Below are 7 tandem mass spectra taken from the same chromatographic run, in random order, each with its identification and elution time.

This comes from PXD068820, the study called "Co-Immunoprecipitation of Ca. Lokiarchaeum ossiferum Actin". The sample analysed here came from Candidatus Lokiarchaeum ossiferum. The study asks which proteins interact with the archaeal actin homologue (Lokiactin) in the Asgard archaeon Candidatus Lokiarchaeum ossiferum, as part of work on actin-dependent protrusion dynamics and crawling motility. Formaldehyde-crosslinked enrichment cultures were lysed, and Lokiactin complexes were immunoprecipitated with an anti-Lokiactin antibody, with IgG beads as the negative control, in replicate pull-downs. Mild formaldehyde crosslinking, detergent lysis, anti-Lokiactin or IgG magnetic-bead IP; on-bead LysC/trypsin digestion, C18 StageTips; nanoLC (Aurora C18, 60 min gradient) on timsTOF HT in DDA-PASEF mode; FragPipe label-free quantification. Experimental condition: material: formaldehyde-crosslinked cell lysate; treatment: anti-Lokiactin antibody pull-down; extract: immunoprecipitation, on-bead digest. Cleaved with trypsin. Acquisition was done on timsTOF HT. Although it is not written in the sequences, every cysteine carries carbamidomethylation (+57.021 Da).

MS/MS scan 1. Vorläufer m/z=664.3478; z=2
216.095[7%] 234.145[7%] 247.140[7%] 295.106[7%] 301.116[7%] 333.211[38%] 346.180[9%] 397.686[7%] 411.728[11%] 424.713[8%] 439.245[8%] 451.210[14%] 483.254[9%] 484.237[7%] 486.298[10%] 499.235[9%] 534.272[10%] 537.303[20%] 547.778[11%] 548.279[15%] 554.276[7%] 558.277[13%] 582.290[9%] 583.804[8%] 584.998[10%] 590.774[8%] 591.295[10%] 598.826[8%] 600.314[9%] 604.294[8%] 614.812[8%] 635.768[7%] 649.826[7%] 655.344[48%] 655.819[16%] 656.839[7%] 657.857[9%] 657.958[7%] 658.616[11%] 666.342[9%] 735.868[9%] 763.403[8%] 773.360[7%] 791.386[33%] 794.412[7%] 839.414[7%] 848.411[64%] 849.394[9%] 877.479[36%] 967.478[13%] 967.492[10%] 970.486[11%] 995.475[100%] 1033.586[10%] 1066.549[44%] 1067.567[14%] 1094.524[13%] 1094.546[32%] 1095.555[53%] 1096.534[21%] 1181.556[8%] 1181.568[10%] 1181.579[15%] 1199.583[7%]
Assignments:
m/z 234.15: y2
m/z 333.21: y3
m/z 537.30: y5
m/z 877.48: y9
m/z 439.25: y9²⁺
m/z 1033.59: y10
m/z 598.83: y11²⁺
m/z 295.11: b2
m/z 451.21: b3
m/z 791.39: b7
m/z 848.41: b8
m/z 424.71: b8²⁺
m/z 995.48: b9
m/z 1094.55: b10
m/z 547.78: b10²⁺
m/z 1181.58: b11
m/z 591.30: b11²⁺
m/z 763.40: y8-NH3
m/z 582.29: b11-H2O²⁺
m/z 967.48: a9
m/z 1066.55: a10
m/z 655.34: prec-H2O²⁺
m/z 548.28: b10²⁺ iso1
Peptide: MYRPGSVGFVSK (prob. 99%)
Eluted at 31.5 min

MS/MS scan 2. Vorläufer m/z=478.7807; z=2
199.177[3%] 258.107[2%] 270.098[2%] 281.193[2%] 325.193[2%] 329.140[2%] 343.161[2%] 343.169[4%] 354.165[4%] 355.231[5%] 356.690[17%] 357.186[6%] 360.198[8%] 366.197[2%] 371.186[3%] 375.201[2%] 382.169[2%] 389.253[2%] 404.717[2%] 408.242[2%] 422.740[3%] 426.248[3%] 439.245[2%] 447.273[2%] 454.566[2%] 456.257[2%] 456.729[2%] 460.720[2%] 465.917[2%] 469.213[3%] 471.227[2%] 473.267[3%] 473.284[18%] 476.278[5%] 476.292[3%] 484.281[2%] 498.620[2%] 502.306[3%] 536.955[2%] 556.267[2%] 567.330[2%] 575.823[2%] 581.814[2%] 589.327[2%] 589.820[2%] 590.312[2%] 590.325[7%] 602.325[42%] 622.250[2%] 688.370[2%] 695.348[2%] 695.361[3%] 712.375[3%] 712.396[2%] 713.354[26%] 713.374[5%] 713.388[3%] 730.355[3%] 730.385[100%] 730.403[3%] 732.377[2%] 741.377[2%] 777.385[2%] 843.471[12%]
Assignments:
m/z 360.20: y3
m/z 473.28: y4
m/z 602.33: y5
m/z 730.39: y6
m/z 843.47: y7
m/z 355.23: b3
m/z 484.28: b4
m/z 343.17: y3-NH3
m/z 456.26: y4-NH3
m/z 712.38: y6-H2O
m/z 713.35: y6-NH3
m/z 356.69: y6-H2O²⁺
m/z 357.19: y6-NH3²⁺
m/z 199.18: a2
m/z 258.11: int(QE)
Peptide: LIQELQGR (prob. 99%)
Eluted at 28.1 min

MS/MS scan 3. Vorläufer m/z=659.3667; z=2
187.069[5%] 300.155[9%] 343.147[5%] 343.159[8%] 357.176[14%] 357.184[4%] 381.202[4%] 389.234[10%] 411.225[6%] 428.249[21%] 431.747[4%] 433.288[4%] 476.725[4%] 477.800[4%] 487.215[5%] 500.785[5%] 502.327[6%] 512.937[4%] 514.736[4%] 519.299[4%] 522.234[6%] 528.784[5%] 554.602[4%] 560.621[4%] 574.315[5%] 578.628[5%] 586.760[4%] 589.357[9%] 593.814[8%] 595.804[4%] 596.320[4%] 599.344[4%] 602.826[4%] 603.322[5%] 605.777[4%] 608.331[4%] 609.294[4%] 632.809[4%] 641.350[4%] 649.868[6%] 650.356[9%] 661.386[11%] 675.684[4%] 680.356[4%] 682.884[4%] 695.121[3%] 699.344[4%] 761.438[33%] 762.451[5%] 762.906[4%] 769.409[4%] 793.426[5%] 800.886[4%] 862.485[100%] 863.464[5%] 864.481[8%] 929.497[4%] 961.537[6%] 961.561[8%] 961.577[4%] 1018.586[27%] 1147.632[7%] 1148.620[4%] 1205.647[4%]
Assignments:
m/z 389.23: y3
m/z 502.33: y4
m/z 589.36: y5
m/z 761.44: y7
m/z 862.49: y8
m/z 431.75: y8²⁺
m/z 961.56: y9
m/z 1018.59: y10
m/z 1147.63: y11
m/z 574.32: y11²⁺
m/z 602.83: y12²⁺
m/z 300.16: b3
m/z 357.18: b4
m/z 929.50: b10
m/z 500.79: y10-H2O²⁺
m/z 593.81: y12-H2O²⁺
m/z 650.36: prec-H2O²⁺
m/z 603.32: y12²⁺ iso1
Peptide: LGEGVTTASILEK (prob. 99%)
Eluted at 40.0 min

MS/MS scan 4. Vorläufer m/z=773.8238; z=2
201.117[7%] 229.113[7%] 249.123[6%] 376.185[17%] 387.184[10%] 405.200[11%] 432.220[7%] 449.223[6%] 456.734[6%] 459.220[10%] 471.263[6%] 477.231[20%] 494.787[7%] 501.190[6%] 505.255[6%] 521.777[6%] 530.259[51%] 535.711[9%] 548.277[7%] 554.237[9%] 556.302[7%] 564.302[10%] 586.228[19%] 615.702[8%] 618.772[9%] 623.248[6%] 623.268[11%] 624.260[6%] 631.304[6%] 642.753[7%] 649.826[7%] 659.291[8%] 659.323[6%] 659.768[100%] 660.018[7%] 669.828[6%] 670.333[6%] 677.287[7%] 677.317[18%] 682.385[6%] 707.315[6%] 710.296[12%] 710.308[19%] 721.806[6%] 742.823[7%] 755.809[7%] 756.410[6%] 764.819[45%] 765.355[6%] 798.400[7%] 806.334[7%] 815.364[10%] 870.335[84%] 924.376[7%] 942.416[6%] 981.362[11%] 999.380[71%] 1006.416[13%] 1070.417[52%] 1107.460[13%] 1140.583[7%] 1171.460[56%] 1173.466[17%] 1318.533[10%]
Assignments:
m/z 405.20: y3
m/z 623.27: y5
m/z 710.31: y6
m/z 870.34: y7
m/z 999.38: y8
m/z 1070.42: y9
m/z 535.71: y9²⁺
m/z 1171.46: y10
m/z 586.23: y10²⁺
m/z 1318.53: y11
m/z 659.77: y11²⁺
m/z 376.19: b3
m/z 477.23: b4
m/z 548.28: b5
m/z 677.32: b6
m/z 924.38: b8
m/z 387.18: y3-H2O
m/z 806.33: y7-CH4SO
m/z 981.36: y8-H2O
m/z 1006.42: y9-CH4SO
m/z 1107.46: y10-CH4SO
m/z 554.24: y10-CH4SO²⁺
m/z 707.32: y12-H2O²⁺
m/z 459.22: b4-H2O
m/z 530.26: b5-H2O
m/z 764.82: prec-H2O²⁺
m/z 249.12: int(FT)
Peptide: DLFTAECSAM(+15.99)EEK (prob. 99%)
Eluted at 35.8 min

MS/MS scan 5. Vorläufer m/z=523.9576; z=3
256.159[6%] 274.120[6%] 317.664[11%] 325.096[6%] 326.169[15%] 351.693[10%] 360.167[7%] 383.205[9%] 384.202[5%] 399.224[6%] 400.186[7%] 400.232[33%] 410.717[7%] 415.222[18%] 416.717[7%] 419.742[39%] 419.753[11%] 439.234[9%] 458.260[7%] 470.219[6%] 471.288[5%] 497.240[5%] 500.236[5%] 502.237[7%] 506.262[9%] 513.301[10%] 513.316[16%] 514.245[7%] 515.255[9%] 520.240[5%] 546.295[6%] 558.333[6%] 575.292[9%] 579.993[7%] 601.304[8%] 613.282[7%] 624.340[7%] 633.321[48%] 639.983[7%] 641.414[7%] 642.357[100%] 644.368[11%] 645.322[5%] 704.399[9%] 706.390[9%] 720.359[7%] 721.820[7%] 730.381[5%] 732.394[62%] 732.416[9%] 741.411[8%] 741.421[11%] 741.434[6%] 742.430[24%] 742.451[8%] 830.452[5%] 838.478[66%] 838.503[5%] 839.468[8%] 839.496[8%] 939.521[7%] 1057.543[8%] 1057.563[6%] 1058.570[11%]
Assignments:
m/z 400.23: y3
m/z 513.32: y4
m/z 642.36: y5
m/z 741.42: y6
m/z 838.48: y7
m/z 419.74: y7²⁺
m/z 520.24: b4
m/z 633.32: b5
m/z 732.39: b6
m/z 415.22: b7²⁺
m/z 1057.56: b9
m/z 383.21: y3-NH3
m/z 624.34: y5-H2O
m/z 502.24: b4-H2O
m/z 704.40: a6
m/z 326.17: int(PVE)
Peptide: FKDEIVPVEIPQR (prob. 99%)
Eluted at 43.0 min

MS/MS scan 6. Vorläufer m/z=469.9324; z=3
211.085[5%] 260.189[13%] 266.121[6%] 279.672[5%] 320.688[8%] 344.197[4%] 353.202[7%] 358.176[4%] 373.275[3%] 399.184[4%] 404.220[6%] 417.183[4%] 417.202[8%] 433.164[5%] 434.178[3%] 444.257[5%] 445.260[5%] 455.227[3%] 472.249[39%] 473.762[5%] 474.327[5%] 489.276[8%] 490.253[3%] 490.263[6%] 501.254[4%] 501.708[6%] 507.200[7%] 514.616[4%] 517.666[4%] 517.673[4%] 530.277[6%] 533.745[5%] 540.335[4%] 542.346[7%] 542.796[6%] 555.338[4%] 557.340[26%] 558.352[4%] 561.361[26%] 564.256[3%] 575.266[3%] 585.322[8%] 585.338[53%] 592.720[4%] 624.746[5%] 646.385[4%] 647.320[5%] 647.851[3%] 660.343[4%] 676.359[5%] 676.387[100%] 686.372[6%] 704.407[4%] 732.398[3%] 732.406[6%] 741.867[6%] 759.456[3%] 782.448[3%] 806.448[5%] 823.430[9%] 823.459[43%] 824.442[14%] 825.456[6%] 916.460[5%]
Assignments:
m/z 373.28: y3
m/z 474.33: y4
m/z 561.36: y5
m/z 676.39: y6
m/z 823.46: y7
m/z 647.85: y11²⁺
m/z 472.25: b4
m/z 585.34: b5
m/z 732.41: b6
m/z 455.23: b4-NH3
m/z 916.46: b8-H2O
m/z 444.26: a4
m/z 557.34: a5
m/z 704.41: a6
Peptide: IRDSIFDSTIIK (prob. 99%)
Eluted at 44.6 min

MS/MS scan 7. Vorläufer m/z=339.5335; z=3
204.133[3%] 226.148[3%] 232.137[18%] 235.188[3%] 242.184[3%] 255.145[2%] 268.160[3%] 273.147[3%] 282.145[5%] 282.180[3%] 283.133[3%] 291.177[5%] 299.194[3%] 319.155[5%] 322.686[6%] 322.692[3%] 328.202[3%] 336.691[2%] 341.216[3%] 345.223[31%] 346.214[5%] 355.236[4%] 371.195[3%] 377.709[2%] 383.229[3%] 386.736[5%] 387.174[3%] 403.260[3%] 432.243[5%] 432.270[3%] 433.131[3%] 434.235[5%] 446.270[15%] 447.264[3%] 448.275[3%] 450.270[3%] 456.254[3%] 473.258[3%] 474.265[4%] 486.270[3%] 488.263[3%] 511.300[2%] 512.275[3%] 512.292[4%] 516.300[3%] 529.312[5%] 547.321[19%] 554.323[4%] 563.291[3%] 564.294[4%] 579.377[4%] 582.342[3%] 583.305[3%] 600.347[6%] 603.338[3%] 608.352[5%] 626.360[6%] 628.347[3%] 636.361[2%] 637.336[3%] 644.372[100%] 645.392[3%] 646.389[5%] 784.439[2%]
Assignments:
m/z 232.14: y2
m/z 345.22: y3
m/z 446.27: y4
m/z 547.32: y5
m/z 644.37: y6
m/z 322.69: y6²⁺
m/z 386.74: y7²⁺
m/z 336.69: b6²⁺
m/z 328.20: y3-NH3
m/z 529.31: y5-H2O
m/z 626.36: y6-H2O
m/z 242.18: int(IK)
Peptide: MIKPTTIGR (prob. 99%)
Eluted at 24.8 min